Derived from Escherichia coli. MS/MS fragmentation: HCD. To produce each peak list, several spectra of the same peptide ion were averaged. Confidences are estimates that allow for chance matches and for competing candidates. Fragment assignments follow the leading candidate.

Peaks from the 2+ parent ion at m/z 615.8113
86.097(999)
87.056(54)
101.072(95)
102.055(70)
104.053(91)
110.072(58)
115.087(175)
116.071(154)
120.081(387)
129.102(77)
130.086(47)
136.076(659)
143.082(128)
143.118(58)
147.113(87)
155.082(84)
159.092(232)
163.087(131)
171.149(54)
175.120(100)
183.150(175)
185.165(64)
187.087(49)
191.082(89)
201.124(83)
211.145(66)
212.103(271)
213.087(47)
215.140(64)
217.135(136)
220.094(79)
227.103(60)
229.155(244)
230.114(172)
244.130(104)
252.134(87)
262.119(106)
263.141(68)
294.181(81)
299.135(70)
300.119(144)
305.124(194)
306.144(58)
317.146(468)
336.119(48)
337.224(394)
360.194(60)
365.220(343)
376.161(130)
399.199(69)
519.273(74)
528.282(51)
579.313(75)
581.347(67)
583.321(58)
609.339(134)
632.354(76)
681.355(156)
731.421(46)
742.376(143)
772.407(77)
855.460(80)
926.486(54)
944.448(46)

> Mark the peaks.
147.11 [y1 +K]; 294.18 [y2 +F]; 579.31 [y5 +GDI]; 742.38 [y6 +Y]; 855.46 [y7 +L]; 191.08 [b1 +[+43.0058]-F]; 305.12 [b2 +N]; 376.16 [b3 +A]; 129.10 [y1-H2O]; 130.09 [y1-NH3]; 163.09 [a1]; 336.12 [int. YGD]; 86.10 [imm. L/I]; 87.06 [imm. N]; 120.08 [imm. F]; 136.08 [imm. Y]

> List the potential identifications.
[+43.0058]-FNALYGDIFK 99%

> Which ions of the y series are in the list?
y1, y2, y5, y6 and y7.

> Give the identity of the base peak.
Assignment for m/z 86.097: imm. L/I, i.e. the immonium ion of leucine or isoleucine.